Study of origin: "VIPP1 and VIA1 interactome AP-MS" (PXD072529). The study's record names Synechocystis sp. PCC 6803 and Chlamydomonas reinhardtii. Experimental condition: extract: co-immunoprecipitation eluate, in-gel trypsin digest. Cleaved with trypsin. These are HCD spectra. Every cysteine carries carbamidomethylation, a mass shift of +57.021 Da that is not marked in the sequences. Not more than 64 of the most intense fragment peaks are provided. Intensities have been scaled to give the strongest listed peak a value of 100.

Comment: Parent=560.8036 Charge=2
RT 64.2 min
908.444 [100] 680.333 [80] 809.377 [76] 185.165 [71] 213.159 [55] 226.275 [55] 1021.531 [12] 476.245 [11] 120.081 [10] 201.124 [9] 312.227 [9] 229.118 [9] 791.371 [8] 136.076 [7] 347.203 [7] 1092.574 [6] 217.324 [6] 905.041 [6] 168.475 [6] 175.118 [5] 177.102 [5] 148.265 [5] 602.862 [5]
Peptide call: VLVEGFETAR
Reliability: 99%
Mods: none
Theoretical neutral mass: 1119.5924 Da
Precursor error: +0.2 ppm
Bond coverage: 7 of 9
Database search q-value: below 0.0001
Protein match: Uncharacterized protein (CHLRE_09g397200v5, A0A2K3DD34)
Residues: 118-127
Protein's organism: Chlamydomonas reinhardtii
Neutral mass: 1119.593 Da
Annotation: 120.08 is Imm-F, 175.12 is y1, 185.17 is a2, 201.12 is internal-VE-CO, 213.16 is b2, 229.12 is internal-VE, 312.23 is b3, 347.20 is y3, 476.25 is y4, 680.33 is y6, 791.37 is y7-H2O, 809.38 is y7, 908.44 is y8, 1021.53 is y9